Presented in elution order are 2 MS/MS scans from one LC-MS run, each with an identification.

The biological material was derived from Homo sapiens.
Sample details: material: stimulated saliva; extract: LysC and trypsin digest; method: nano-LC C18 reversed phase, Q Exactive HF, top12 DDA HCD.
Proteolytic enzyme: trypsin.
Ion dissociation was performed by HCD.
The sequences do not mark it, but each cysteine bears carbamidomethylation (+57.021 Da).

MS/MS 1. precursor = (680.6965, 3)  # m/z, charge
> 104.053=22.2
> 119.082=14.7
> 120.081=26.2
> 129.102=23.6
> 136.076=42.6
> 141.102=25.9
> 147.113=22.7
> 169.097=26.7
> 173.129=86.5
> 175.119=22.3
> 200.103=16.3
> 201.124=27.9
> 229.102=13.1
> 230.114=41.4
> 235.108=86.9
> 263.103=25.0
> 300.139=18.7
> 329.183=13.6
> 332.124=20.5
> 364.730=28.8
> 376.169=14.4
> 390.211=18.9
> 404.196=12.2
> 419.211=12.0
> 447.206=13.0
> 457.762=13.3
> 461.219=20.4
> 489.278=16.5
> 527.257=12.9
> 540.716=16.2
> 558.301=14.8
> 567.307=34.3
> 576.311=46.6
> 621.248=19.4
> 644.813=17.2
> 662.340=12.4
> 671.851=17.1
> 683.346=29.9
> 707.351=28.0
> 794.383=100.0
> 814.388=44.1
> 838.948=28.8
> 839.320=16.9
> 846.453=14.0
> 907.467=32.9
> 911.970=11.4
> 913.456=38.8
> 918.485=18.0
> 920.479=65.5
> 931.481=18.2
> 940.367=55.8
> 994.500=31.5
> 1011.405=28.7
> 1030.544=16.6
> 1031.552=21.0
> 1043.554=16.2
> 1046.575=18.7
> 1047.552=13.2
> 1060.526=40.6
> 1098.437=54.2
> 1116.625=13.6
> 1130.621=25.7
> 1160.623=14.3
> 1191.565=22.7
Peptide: SLYNLRGNKSISMSVAGSR
Confidence: secure
Matched intensity: 38%
Fragment annotation:
m/z 104.053: immonium M
m/z 136.076: immonium Y
m/z 173.129: a2
m/z 175.119: y1
m/z 201.124: b2
m/z 390.211: y4
m/z 489.278: y5
m/z 558.301: y6-H2O
m/z 567.307: b10²⁺
m/z 576.311: y6
m/z 707.351: y7
m/z 794.383: y8
m/z 838.948: y16²⁺
m/z 907.467: y9
m/z 911.970: y17-NH3²⁺
m/z 918.485: b8
m/z 920.479: y17²⁺
m/z 994.500: y10
m/z 1046.575: b9

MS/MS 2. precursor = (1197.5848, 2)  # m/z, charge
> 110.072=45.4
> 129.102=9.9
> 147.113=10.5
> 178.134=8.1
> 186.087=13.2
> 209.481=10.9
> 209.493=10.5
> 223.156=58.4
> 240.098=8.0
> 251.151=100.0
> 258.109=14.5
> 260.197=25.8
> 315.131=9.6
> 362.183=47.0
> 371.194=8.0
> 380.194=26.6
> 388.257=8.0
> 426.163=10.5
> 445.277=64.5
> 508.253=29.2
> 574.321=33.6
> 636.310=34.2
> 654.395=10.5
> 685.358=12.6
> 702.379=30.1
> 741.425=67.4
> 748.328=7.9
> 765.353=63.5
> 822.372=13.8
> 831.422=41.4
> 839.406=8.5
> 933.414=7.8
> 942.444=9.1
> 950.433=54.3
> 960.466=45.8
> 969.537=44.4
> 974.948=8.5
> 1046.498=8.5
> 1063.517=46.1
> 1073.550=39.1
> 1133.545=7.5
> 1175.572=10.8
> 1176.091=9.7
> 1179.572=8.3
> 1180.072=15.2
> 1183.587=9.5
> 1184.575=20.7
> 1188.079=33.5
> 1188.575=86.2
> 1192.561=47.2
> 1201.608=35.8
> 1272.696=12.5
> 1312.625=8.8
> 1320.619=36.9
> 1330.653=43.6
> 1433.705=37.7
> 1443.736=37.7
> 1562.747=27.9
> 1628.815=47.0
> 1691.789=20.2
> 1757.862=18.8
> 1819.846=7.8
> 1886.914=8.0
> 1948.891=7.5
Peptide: HLEQQEGQLEQLEEQEGQLK via the M+1 peak
Confidence: probable
Matched intensity: 85%
Fragment annotation:
m/z 110.072: immonium H
m/z 129.102: y1-H2O
m/z 147.113: y1
m/z 186.087: int(GQ)
m/z 223.156: a2
m/z 240.098: int(EQ-H2O)
m/z 251.151: b2
m/z 258.109: int(EQ)
m/z 260.197: y2
m/z 315.131: int(QEG)
m/z 362.183: b3-H2O
m/z 371.194: int(LEQ)
m/z 380.194: b3
m/z 388.257: y3
m/z 445.277: y4
m/z 508.253: b4
m/z 574.321: y5
m/z 636.310: b5
m/z 685.358: y6-NH3
m/z 702.379: y6
m/z 748.328: b6-NH3
m/z 765.353: b6
m/z 822.372: b7
m/z 831.422: y7
m/z 933.414: b8-NH3
m/z 950.433: b8
m/z 960.466: y8
m/z 974.948: b16²⁺
m/z 1046.498: b9-NH3
m/z 1063.517: b9
m/z 1073.550: y9
m/z 1183.587: y10-H2O
m/z 1184.575: y10-NH3
m/z 1188.079: p-H2O²⁺
m/z 1188.575: p-NH3²⁺
m/z 1192.561: b10
m/z 1201.608: y10
m/z 1320.619: b11
m/z 1330.653: y11
m/z 1433.705: b12
m/z 1443.736: y12
m/z 1562.747: b13
m/z 1628.815: y14
m/z 1691.789: b14
m/z 1757.862: y15
m/z 1819.846: b15
m/z 1948.891: b16